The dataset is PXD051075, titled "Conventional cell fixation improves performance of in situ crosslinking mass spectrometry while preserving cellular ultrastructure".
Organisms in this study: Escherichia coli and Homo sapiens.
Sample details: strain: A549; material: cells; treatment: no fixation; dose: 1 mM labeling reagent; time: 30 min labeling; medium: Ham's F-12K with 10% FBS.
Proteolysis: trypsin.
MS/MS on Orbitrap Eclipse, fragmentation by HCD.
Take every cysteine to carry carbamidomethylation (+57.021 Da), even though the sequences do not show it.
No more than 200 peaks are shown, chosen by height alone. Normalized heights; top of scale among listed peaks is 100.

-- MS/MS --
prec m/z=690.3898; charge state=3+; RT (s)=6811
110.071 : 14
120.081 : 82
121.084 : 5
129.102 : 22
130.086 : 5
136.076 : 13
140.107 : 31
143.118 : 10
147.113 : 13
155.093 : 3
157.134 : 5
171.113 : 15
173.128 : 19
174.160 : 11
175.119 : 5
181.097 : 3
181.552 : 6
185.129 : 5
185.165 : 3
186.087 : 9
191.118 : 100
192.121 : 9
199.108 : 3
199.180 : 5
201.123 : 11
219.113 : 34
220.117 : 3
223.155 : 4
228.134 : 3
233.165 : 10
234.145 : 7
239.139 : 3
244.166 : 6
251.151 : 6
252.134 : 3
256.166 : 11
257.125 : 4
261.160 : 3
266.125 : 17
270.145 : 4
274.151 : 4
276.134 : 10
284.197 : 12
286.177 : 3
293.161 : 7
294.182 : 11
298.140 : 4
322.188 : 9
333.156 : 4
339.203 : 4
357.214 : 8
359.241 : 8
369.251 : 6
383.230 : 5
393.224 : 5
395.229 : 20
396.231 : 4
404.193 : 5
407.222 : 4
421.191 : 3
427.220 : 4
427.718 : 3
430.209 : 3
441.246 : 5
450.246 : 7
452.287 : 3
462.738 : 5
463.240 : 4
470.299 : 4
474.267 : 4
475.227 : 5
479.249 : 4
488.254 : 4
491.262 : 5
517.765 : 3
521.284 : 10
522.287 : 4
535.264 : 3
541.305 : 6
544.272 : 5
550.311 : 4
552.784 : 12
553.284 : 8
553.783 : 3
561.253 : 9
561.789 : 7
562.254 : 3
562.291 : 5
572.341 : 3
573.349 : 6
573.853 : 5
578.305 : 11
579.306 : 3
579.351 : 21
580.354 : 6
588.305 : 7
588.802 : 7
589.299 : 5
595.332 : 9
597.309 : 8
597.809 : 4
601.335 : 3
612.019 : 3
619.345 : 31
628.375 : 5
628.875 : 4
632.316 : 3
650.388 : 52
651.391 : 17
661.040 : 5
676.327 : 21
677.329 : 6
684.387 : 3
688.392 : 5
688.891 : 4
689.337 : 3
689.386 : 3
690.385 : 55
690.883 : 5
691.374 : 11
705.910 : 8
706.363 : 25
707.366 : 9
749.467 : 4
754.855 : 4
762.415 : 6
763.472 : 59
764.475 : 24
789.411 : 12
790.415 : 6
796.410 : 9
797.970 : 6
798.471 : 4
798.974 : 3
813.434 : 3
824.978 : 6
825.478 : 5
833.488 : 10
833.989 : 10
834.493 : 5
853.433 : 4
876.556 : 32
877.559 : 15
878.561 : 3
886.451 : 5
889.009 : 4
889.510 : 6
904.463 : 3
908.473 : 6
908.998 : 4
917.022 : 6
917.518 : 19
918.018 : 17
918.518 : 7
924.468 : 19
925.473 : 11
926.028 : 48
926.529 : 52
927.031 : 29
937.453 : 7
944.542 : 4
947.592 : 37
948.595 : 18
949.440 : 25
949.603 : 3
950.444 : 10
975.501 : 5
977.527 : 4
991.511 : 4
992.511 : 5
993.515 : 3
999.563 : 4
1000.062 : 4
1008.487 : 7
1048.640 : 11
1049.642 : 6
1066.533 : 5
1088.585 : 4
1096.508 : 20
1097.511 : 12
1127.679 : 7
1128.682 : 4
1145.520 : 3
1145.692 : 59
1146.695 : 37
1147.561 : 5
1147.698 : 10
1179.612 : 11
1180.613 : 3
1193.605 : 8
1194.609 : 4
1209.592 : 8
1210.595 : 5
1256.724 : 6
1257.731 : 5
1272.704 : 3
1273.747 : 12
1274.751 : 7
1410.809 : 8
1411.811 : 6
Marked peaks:
  147.113 y1 +K
  294.182 y2 +F
  395.229 y3 +T
  579.351 y4 +K(+56.03)
  650.388 y5 +A
  763.472 y6 +I
  876.556 y7 +I
  947.592 y8 +A
  1048.640 y9 +T
  1145.692 y10 +P
  573.349 y10^2
  1273.747 y11 +Q
  1410.809 y12 +H
  705.910 y12^2
  797.970 y13^2 +K(+56.03)
  833.488 y14^2 +A
  926.028 y16^2 +GQ
  999.563 y17^2 +F
  219.113 b2 +AF
  276.134 b3 +G
  404.193 b4 +Q
  475.227 b5 +A
  796.410 b7 +K(+56.03)H
  924.468 b8 +Q
  462.738 b8^2
  561.789 b10^2 +PT
  1193.605 b11 +A
  597.309 b11^2
  129.102 y1-H2O
  130.086 y1-NH3
  1127.679 y10-H2O
  1256.724 y11-NH3
  628.375 y11-H2O^2
  824.978 y14-NH3^2
  889.009 y15-NH3^2
  917.022 y16-H2O^2
  917.518 y16-NH3^2
  552.784 b10-H2O^2
  588.305 b11-H2O^2
  191.118 a2
  684.387 prec-H2O^3
  690.385 prec^3
  157.134 internal-AI-CO
  171.113 internal-PT-CO
  181.097 internal-PT-H2O
  185.129 internal-AI
  186.087 internal-GQ
  199.108 internal-PT
  252.134 internal-PTA-H2O
  256.166 internal-AK(+56.03)
  257.125 internal-GQA
  266.125 internal-HQ
  270.145 internal-PTA
  286.177 internal-K(+56.03)T
  322.188 internal-K(+56.03)H
  333.156 internal-FGQ
  339.203 internal-AK(+56.03)T-H2O
  357.214 internal-AK(+56.03)T
  369.251 internal-IAK(+56.03)
  383.230 internal-PTAI
  393.224 internal-AK(+56.03)H
  441.246 internal-GQAK(+56.03)
  450.246 internal-K(+56.03)HQ
  470.299 internal-IAK(+56.03)T
  521.284 internal-QAK(+56.03)H
  110.071 H immonium
  120.081 F immonium
  121.084 F immonium iso1
  192.121 a2 iso1
  220.117 b2 iso1
  396.231 y3 iso1
  463.240 b8^2 iso1
  522.287 internal-QAK(+56.03)H iso1
  553.284 b10-H2O^2 iso1
  553.783 b10-H2O^2 iso2
  562.291 b10^2 iso1
  573.853 y10^2 iso1
  580.354 y4 iso1
  588.802 b11-H2O^2 iso1
  589.299 b11-H2O^2 iso2
  597.809 b11^2 iso1
  628.875 y11-H2O^2 iso1
  651.391 y5 iso1
  764.475 y6 iso1
  798.471 y13^2 iso1
  798.974 y13^2 iso2
  825.478 y14-NH3^2 iso1
  833.989 y14^2 iso1
  834.493 y14^2 iso2
  877.559 y7 iso1
  878.561 y7 iso2
  889.510 y15-NH3^2 iso1
  918.018 y16-NH3^2 iso1
  918.518 y16-NH3^2 iso2
  925.473 b8 iso1
  926.529 y16^2 iso1
  927.031 y16^2 iso2
  948.595 y8 iso1
  949.603 y8 iso2
  1000.062 y17^2 iso1
  1049.642 y9 iso1
  1128.682 y10-H2O iso1
  1146.695 y10 iso1
  1147.698 y10 iso2
  1194.609 b11 iso1
  1257.731 y11-NH3 iso1
  1274.751 y11 iso1
  1411.811 y12 iso1
Peptide matches: {"AFGQAK(+56.03)HQPTAIIAK(+56.03)TFK": "highly likely, 90%"}
Formula: C97H153N25O25
Mass error: +0.3 ppm
Intensity explained: 69%
Backbone bonds with an ion: 17 of 17
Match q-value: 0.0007
From protein: Transketolase (TKT, P29401)
Protein positions: 227-244
Residues the ladder does not order: none